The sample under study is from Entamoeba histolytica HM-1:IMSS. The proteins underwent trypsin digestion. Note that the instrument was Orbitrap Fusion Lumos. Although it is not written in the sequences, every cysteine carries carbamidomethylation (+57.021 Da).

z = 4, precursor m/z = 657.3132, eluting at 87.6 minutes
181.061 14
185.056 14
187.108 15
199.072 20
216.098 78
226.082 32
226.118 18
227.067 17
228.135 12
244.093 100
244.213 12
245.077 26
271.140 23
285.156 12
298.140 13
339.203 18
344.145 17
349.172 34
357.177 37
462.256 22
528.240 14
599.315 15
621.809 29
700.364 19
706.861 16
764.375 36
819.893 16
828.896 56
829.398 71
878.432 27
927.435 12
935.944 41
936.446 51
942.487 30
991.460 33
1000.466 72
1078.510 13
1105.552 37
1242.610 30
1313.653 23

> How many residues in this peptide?
It has 23 residues.

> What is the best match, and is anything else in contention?
1) NELNGVEDVEDVAHYIETHLSDK: confident

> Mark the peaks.
a(2) 216.098 | b(2)-H2O 226.082 | b(2)-NH3 227.067 | int. LN 228.135 | b(2) 244.093 | int. ED 245.077 | int. NGV 271.140 | int. LNG 285.156 | int. VED 344.145 | y(3) 349.172 | b(3) 357.177 | y(4) 462.256 | b(5) 528.240 | y(5) 599.315 | y(10)++ 621.809 | y(6) 700.364 | y(12)++ 706.861 | y(13)++ 764.375 | y(14)-H2O++ 819.893 | y(14)++ 828.896 | y(7) 829.398 | y(15)++ 878.432 | y(16)-NH3++ 927.435 | y(16)++ 935.944 | y(16)++ iso1 936.446 | y(8) 942.487 | y(17)-H2O++ 991.460 | y(17)++ 1000.466 | y(19)++ 1078.510 | y(9) 1105.552 | y(10) 1242.610 | y(11) 1313.653

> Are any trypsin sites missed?
Zero missed sites.